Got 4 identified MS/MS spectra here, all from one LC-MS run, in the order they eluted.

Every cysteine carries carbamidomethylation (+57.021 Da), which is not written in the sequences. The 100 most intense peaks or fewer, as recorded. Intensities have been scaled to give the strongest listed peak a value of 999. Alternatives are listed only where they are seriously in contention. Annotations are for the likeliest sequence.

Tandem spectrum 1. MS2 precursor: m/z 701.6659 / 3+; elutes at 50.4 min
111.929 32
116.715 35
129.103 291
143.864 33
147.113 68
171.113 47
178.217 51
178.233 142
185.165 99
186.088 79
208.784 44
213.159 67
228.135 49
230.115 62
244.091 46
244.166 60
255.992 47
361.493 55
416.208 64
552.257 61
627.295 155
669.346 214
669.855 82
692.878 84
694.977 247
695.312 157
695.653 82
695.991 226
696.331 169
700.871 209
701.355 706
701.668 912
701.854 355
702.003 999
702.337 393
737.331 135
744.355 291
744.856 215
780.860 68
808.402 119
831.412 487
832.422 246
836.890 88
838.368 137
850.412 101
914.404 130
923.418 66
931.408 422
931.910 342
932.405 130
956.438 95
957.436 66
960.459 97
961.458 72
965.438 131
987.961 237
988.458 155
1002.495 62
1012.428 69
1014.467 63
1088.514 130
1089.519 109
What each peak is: 147.113 -> y(1), 737.331 -> y(8), 850.412 -> y(9), 965.438 -> y(10), 780.860 -> y(15)^2, 838.368 -> y(16)^2, 931.408 -> y(17)^2, 987.961 -> y(18)^2, 627.295 -> b(10)^2, 129.103 -> y(1)-18, 695.991 -> prec-17^3, 701.668 -> prec^3, 230.115 -> internal TAG, 696.331 -> prec-17^3 iso1, 702.003 -> prec^3 iso1, 702.337 -> prec^3 iso2, 931.910 -> y(17)^2 iso1, 932.405 -> y(17)^2 iso2, 988.458 -> y(18)^2 iso1
Sequences that fit:
  KIWDTVEEHDIGCTAGSGK, 0.90
Precursor error: +1.0 ppm; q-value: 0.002

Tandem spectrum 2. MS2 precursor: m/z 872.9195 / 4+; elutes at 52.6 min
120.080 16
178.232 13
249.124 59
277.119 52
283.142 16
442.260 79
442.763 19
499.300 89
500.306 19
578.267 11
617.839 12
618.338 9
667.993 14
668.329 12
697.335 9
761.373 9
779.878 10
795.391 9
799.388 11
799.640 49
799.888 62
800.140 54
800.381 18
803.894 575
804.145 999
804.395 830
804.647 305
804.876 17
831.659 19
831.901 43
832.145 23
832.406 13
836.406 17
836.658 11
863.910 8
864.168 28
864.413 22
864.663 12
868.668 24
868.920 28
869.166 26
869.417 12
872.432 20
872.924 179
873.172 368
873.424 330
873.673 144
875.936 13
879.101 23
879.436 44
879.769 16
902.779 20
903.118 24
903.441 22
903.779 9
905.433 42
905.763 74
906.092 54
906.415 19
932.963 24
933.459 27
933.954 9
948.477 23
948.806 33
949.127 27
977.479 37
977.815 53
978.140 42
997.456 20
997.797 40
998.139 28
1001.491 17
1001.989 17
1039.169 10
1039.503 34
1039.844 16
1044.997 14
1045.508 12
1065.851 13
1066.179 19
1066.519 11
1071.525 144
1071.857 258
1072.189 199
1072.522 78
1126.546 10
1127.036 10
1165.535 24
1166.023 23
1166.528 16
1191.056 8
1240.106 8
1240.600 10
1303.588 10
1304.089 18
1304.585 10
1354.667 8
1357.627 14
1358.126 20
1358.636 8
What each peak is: 499.300 -> y(4), 442.260 -> y(7)^2, 617.839 -> y(10)^2, 875.936 -> y(14)^2, 932.963 -> y(15)^2, 1001.491 -> y(16)^2, 667.993 -> y(16)^3, 1044.997 -> y(17)^2, 1126.546 -> y(18)^2, 1240.106 -> y(20)^2, 879.101 -> y(22)^3, 902.779 -> y(23)^3, 948.477 -> y(24)^3, 977.479 -> y(25)^3, 1039.169 -> y(27)^3, 1071.525 -> y(28)^3, 803.894 -> y(28)^4, 277.119 -> b(2), 1303.588 -> b(23)^2, 997.456 -> b(26)^3, 249.124 -> a(2), 868.668 -> prec-17^4, 872.924 -> prec^4, 120.080 -> F immonium, 442.763 -> y(7)^2 iso1, 500.306 -> y(4) iso1, 618.338 -> y(10)^2 iso1, 668.329 -> y(16)^3 iso1, 804.145 -> y(28)^4 iso1, 804.395 -> y(28)^4 iso2, 804.647 -> y(28)^4 iso3, 868.920 -> prec-17^4 iso1, 869.166 -> prec-17^4 iso2, 869.417 -> prec-17^4 iso3, 873.172 -> prec^4 iso1, 873.424 -> prec^4 iso2, 873.673 -> prec^4 iso3, 879.436 -> y(22)^3 iso1, 879.769 -> y(22)^3 iso2, 903.118 -> y(23)^3 iso1, 933.459 -> y(15)^2 iso1, 933.954 -> y(15)^2 iso2, 948.806 -> y(24)^3 iso1, 977.815 -> y(25)^3 iso1, 978.140 -> y(25)^3 iso2, 997.797 -> b(26)^3 iso1, 998.139 -> b(26)^3 iso2, 1001.989 -> y(16)^2 iso1, 1039.503 -> y(27)^3 iso1, 1039.844 -> y(27)^3 iso2, 1045.508 -> y(17)^2 iso1, 1071.857 -> y(28)^3 iso1, 1072.189 -> y(28)^3 iso2, 1072.522 -> y(28)^3 iso3, 1240.600 -> y(20)^2 iso1, 1304.089 -> b(23)^2 iso1, 1304.585 -> b(23)^2 iso2
Sequences that fit:
  FEPGQSHAGVVQYSHNQMQEHVDLRDPNIR, 0.90
Precursor error: +1.4 ppm; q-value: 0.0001

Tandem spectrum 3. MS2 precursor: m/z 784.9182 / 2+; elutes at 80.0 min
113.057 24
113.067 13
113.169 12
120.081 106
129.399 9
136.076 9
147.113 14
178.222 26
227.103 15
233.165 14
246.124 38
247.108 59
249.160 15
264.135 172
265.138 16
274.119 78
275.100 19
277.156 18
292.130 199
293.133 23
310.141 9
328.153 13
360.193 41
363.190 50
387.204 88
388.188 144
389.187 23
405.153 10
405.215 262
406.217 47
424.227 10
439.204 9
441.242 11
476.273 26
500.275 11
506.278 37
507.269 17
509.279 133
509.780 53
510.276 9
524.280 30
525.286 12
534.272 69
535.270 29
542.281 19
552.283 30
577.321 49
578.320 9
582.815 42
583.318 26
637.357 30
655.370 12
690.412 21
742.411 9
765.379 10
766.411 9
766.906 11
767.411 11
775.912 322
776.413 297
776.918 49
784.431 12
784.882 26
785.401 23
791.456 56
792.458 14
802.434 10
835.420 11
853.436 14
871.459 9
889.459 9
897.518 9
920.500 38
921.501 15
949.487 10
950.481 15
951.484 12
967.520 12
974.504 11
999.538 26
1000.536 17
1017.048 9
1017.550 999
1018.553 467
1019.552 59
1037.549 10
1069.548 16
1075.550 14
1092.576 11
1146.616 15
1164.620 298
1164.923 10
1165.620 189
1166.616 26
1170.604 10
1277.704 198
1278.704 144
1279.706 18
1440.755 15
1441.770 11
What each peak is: 147.113 -> y(1), 363.190 -> y(3), 476.273 -> y(4), 577.321 -> y(5), 690.412 -> y(6), 791.456 -> y(7), 920.500 -> y(8), 1017.550 -> y(9), 509.279 -> y(9)^2, 1164.620 -> y(10), 582.815 -> y(10)^2, 1277.704 -> y(11), 1440.755 -> y(12), 292.130 -> b(2), 405.215 -> b(3), 552.283 -> b(4), 999.538 -> y(9)-18, 500.275 -> y(9)-18^2, 1146.616 -> y(10)-18, 274.119 -> b(2)-18, 387.204 -> b(3)-18, 388.188 -> b(3)-17, 534.272 -> b(4)-18, 974.504 -> b(8)-18, 1075.550 -> b(9)-18, 264.135 -> a(2), 775.912 -> prec-18^2, 227.103 -> internal PE, 249.160 -> internal YL-28, 277.156 -> internal YL, 310.141 -> internal PET-18, 328.153 -> internal PET, 424.227 -> internal YLF, 542.281 -> internal PETLT, 655.370 -> internal PETLTI, 120.081 -> F immonium, 136.076 -> Y immonium, 265.138 -> a(2) iso1, 293.133 -> b(2) iso1, 406.217 -> b(3) iso1, 509.780 -> y(9)^2 iso1, 578.320 -> y(5) iso1, 583.318 -> y(10)^2 iso1, 776.413 -> prec-18^2 iso1, 776.918 -> prec-18^2 iso2, 792.458 -> y(7) iso1, 921.501 -> y(8) iso1, 1000.536 -> y(9)-18 iso1, 1018.553 -> y(9) iso1, 1019.552 -> y(9) iso2, 1165.620 -> y(10) iso1, 1166.616 -> y(10) iso2, 1278.704 -> y(11) iso1, 1279.706 -> y(11) iso2, 1441.770 -> y(12) iso1
Sequences that fit:
  QYLFPETLTISEK, 0.99
Precursor error: +5.4 ppm; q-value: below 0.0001

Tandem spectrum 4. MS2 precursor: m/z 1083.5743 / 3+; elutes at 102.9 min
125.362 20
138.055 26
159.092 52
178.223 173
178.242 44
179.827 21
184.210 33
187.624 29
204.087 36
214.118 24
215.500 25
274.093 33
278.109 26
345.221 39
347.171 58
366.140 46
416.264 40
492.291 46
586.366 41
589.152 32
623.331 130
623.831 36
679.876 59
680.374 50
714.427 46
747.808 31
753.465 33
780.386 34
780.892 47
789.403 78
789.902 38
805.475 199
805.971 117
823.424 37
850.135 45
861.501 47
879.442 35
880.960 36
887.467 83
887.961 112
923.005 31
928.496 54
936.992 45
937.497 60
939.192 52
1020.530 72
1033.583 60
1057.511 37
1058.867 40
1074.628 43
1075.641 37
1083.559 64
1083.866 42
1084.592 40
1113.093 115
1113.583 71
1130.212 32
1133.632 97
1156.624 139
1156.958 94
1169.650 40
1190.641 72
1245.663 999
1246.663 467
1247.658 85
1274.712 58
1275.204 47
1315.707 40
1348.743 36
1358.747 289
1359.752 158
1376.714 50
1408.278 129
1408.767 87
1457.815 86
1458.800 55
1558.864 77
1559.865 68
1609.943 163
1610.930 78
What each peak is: 345.221 -> y(3), 416.264 -> y(4), 586.366 -> y(6), 714.427 -> y(7), 861.501 -> y(8), 1033.583 -> y(10), 1245.663 -> y(12), 623.331 -> y(12)^2, 1358.747 -> y(13), 679.876 -> y(13)^2, 1457.815 -> y(14), 1558.864 -> y(15), 492.291 -> b(5), 1020.530 -> b(9), 1190.641 -> b(11), 1376.714 -> b(12), 789.403 -> b(14)^2, 928.496 -> y(18)-17^2, 780.386 -> b(14)-18^2, 780.892 -> b(14)-17^2, 887.467 -> b(16)-18^2, 887.961 -> b(16)-17^2, 936.992 -> b(17)-18^2, 937.497 -> b(17)-17^2, 347.171 -> internal AFQ, 159.092 -> W immonium, 623.831 -> y(12)^2 iso1, 680.374 -> y(13)^2 iso1, 789.902 -> b(14)^2 iso1, 1246.663 -> y(12) iso1, 1247.658 -> y(12) iso2, 1359.752 -> y(13) iso1, 1559.865 -> y(15) iso1
Sequences that fit:
  GLAHLWDLNLGWNSLTVLPDTAFQGLAGLR, 0.90
Precursor error: -4.0 ppm; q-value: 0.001

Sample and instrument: The enzyme used for digestion was trypsin. Data were collected with HCD fragmentation on Orbitrap Fusion Lumos.